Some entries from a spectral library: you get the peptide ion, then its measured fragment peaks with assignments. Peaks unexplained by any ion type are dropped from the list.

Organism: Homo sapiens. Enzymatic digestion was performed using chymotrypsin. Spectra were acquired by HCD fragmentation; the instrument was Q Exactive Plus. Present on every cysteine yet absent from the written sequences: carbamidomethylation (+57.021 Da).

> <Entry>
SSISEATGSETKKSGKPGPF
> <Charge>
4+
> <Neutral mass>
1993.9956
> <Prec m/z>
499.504
[102.055 26] (imm(E))
[120.081 77] (imm(F))
[147.076 60] (a2)
[166.086 36] (y1)
[173.128 66] (internal SI-CO)
[175.071 40] (b2)
[189.087 34] (internal SE-CO)
[201.123 28] (internal SI)
[217.082 47] (internal SE)
[263.139 26] (y2)
[270.143 17] (b3-H2O)
[288.116 16] (internal SEA)
[417.212 48] (y4)
[523.802 14] (y10 2+)
[602.324 20] (y6)
[631.841 17] (y12 2+)
[632.342 22] (y12 2+ isotope)
[651.350 14] (y13-H2O 2+)
[660.351 100] (y13 2+)
[689.360 22] (y7)
[710.874 83] (y14 2+)
[737.387 22] (y15-H2O 2+)
[746.393 87] (y15 2+)
[801.908 14] (y16-H2O 2+)
[810.914 21] (y16 2+)
[817.460 19] (y8)
[845.423 21] (y17-H2O 2+)
[854.428 58] (y17 2+)
Confidence: 0.99

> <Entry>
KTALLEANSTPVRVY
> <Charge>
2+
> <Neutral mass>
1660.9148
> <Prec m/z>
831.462
[101.108 8] (a1)
[185.128 8] (internal AL)
[212.139 8] (b2-H2O)
[230.149 19] (b2)
[286.175 17] (internal TAL)
[301.186 10] (b3)
[386.275 15] (a4)
[396.259 7] (b4-H2O)
[399.262 6] (internal TALL)
[414.270 27] (b4)
[437.249 13] (y3)
[499.359 19] (a5)
[509.343 8] (b5-H2O)
[527.354 30] (b5)
[633.371 56] (y5)
[656.397 21] (b6)
[691.392 25] (b13 2+)
[727.434 19] (b7)
[734.417 19] (y6)
[740.925 18] (b14 2+)
[821.449 25] (y7)
[822.456 35] (p-H2O 2+)
[822.955 44] (p-NH3 2+)
[928.506 6] (b9)
[935.491 45] (y8)
[1006.529 76] (y9)
[1029.555 15] (b10)
[1135.572 100] (y10)
[1248.656 76] (y11)
[1361.742 28] (y12)
[1432.777 42] (y13)
[1533.824 31] (y14)
Confidence: 0.99